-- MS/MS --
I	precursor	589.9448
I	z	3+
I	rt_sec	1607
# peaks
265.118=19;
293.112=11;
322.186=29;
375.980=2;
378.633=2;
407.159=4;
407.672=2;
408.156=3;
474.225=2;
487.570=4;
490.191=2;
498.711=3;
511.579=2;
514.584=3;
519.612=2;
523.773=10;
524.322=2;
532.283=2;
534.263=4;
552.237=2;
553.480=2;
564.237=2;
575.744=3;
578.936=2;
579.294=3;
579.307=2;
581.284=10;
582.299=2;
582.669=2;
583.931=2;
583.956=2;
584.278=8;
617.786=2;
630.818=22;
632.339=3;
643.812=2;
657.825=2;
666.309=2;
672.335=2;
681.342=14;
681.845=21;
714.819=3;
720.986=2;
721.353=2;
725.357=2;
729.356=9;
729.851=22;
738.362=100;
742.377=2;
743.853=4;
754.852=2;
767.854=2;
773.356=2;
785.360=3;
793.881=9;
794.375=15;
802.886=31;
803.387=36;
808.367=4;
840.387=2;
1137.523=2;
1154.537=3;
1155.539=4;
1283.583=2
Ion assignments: 265.118 a2, 293.112 b2, 322.186 y2, 490.191 b4-H2O, 523.773 y8++, 534.263 y4, 552.237 b9-H2O++, 581.284 y9++, 617.786 b10++, 630.818 y10++, 666.309 b11++, 672.335 y11-H2O++, 681.342 y11++, 681.845 y11++ 13C, 714.819 b12-H2O++, 729.356 y12-H2O++, 729.851 y12-NH3++, 738.362 y12++, 793.881 y13-H2O++, 794.375 y13-NH3++, 802.886 y13++, 803.387 y13++ 13C
Matches:
1. YENTVDNERIPDFR, confident
Precursor mass error: -5.5 ppm
Matched intensity: 78%
Backbone bonds with an ion: 9 of 13
Observed mass: 1766.813 Da
Residues whose order the peaks leave open: N7-I10, F13-R14

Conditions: In terms of species, the sample is from Flavobacterium sp. F52. Conditions of this sample: strain: DSM2064 (UW101); material: whole cells; medium: minimal A medium with xyloglucan. Enzymatic digestion was performed using trypsin. Data were collected on Orbitrap Fusion.